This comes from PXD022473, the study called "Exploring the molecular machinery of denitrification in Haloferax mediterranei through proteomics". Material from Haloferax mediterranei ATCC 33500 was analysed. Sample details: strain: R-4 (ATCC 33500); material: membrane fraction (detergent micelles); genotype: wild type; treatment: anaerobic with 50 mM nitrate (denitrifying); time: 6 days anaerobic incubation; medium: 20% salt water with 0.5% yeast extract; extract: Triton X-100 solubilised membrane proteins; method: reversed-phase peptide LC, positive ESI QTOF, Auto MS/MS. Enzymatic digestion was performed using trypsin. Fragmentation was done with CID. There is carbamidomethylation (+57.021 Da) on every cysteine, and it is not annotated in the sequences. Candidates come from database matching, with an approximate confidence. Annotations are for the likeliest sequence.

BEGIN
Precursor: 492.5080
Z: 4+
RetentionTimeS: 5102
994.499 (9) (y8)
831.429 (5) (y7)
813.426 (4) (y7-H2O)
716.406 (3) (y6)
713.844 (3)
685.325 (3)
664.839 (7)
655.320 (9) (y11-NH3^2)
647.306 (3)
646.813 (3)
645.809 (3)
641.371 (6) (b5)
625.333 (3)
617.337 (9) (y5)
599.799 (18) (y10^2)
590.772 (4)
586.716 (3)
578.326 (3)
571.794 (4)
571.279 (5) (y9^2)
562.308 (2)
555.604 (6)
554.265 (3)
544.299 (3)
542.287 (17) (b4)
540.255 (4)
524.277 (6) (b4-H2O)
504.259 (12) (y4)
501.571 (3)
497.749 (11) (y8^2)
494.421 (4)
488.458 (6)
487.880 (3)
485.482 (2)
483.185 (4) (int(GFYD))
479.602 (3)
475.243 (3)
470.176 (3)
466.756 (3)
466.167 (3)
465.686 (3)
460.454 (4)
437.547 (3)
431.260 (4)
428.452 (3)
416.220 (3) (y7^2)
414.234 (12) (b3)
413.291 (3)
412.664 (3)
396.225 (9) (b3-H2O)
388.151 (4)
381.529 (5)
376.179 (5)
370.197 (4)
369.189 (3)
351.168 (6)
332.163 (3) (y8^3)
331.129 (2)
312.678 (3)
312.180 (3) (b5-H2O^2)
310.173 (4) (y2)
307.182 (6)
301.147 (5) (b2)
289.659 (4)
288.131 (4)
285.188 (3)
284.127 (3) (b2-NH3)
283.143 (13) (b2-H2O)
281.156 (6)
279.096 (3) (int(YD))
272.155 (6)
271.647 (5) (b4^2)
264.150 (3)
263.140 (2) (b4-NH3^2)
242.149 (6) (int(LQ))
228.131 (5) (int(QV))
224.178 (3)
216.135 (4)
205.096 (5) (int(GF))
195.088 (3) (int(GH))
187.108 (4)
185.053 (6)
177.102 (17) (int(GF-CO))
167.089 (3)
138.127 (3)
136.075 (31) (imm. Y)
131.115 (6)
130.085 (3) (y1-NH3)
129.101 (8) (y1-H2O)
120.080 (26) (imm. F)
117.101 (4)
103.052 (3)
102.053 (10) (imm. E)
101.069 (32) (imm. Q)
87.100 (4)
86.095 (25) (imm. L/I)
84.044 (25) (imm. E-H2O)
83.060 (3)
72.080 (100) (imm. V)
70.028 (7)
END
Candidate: (carb)-EKLQVQGFYDVLGHYK - low; or EK(carb)LQVQGFYDVLGHYK - low
The fragments leave the site open.
Protein: HEAT repeat domain-containing protein (HFX_1018, I3R3C6) | Protein positions: 197-212 | Taxon: Haloferax mediterranei | Precursor neutral mass: 1966.003 Da